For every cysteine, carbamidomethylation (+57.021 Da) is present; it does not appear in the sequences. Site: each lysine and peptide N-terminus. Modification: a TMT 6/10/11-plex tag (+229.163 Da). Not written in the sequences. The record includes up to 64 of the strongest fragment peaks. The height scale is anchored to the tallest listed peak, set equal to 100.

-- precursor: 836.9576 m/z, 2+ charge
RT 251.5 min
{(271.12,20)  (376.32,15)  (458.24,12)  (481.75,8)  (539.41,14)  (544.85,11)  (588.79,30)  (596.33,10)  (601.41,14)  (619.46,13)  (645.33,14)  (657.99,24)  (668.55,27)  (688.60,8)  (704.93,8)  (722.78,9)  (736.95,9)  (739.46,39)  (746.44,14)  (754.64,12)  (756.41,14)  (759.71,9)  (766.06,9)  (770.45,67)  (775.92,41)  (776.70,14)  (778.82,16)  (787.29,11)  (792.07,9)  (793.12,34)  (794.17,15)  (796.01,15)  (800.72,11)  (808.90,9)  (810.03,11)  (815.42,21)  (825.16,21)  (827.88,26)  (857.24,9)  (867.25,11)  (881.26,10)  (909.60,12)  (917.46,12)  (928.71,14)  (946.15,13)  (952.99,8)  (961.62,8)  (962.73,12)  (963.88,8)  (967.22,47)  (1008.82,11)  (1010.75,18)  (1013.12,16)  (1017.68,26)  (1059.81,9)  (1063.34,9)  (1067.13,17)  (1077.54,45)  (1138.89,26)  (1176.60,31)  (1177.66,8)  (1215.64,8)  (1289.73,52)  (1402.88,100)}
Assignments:
  271.12 y2
  458.24 b2
  596.33 y5
  668.55 b4
  770.45 b11++
  815.42 b5
  827.88 parent-H2O++
  1077.54 b7
  1176.60 b8
  1177.66 b8 isotope
  1215.64 y10
  1289.73 b9
  1402.88 b10
Peptide call: DLPIFFDVLIHD (99%)
Modified residues: only the fixed ones | Monoisotopic mass: 1671.9075 Da | Precursor error: -4.1 ppm | Intensity explained: 36% | Bond coverage: 8 of 11 | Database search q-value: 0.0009 | Taxon: Rattus norvegicus | Neutral mass: 1671.901 Da | Peptide ends: one end was not made by the enzyme | Order not fixed by the main ion series: D1-L2, P3-I4, F6-D7

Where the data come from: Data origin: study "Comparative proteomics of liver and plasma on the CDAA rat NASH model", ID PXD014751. Sample origin: Rattus norvegicus. Experimental condition: strain: Han Wistar (RjHan:WI); time: 12 weeks on diet; diet: CDAA and CSAA animals mixed in one TMT plex. Enzymatic digestion was performed using trypsin. Run on Orbitrap Fusion Lumos, fragmented with CID. Fragments were measured at unit resolution, so match them within 0.5 m/z.